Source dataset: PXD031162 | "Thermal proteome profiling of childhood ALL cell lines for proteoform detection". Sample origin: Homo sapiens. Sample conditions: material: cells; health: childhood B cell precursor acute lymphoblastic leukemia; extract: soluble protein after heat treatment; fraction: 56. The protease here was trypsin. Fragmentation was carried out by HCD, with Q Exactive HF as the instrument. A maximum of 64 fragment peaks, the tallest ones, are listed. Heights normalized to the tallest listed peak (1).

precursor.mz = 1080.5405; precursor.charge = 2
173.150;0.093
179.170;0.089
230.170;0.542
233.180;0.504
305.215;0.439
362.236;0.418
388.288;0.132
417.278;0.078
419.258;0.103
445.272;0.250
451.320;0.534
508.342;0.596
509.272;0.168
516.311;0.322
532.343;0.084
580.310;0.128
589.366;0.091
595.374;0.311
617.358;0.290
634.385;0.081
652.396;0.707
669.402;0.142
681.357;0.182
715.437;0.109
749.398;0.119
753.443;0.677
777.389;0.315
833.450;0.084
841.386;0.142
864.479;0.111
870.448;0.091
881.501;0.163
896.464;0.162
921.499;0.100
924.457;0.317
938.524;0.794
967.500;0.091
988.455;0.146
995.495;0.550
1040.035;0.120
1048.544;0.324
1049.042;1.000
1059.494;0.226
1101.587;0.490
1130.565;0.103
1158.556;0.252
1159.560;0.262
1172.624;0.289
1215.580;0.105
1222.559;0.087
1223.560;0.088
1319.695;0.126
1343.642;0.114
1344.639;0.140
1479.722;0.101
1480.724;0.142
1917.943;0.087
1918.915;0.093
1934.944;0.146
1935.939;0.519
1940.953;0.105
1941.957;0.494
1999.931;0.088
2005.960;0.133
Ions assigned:
ion	m/z
y1	451.32
y2	508.34
y3	595.37
y4	652.40
y5	753.44
y6	881.50
y7	938.52
y8	1101.59
y9	1172.62
y10	1319.70
y11	1479.72
b1	362.24
b2	509.27
b3	580.31
b4	681.36
b5	841.39
b6	988.46
b7	1059.49
b8	1222.56
y4-H2O	634.39
y6-NH3	864.48
y7-NH3	921.50
b2-CH4SO	445.27
b3-CH4SO	516.31
b4-CH4SO	617.36
b5-CH4SO	777.39
b6-CH4SO	924.46
b7-CH4SO	995.50
b8-CH4SO	1158.56
b9-CH4SO	1215.58
b10-CH4SO	1343.64
precursor-CH4SO(2+)	1048.54
whole tag	305.22
b8-CH4SO isotope	1159.56
b8 isotope	1223.56
b10-CH4SO isotope	1344.64
y11 isotope	1480.72
Call: (tmtpro)-GM(ox)ATC(cam)FAYGQTGSGK(tmtpro)
Confidence in the match: secure, 99%
Modifications: a TMTpro tag on the N-terminus, oxidation on M2, carbamidomethylation on C5 and a TMTpro tag on K15
Molecular formula: C80[13C]14H148N20[15N]4O29S2
Share of listed intensity explained: 66%
Backbone bonds with an ion: 14 of 14
Measured neutral mass: 2159.066 Da